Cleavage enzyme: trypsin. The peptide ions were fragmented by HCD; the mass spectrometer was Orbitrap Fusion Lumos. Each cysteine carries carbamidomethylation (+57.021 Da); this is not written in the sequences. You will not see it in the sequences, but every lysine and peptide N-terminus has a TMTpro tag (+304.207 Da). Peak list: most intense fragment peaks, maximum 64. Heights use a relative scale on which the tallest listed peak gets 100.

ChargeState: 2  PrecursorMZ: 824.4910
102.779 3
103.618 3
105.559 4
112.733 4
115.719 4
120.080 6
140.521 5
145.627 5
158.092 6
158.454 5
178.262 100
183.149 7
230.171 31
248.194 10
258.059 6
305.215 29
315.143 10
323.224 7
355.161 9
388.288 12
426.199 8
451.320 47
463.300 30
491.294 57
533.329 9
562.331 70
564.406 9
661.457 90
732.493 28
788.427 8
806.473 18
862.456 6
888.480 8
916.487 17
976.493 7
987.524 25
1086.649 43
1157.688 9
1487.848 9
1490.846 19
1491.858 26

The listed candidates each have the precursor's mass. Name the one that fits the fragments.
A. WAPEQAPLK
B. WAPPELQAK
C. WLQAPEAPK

A fits best. Matched fragment ions of the b and y series: 11 for A, 5 for B and 3 for C.

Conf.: 99%
Marked peaks: y3 at 661.457, b2 at 562.331, b1 at 491.294, y1 at 451.320, y7 at 1086.649, a1 at 463.300, cleaved tag at 305.215, y4 at 732.493, b6 at 987.524, b5 at 916.487, y8 at 1157.688, y2 at 564.406, PEQ internal at 355.161, APEQ internal at 426.199, b4 at 788.427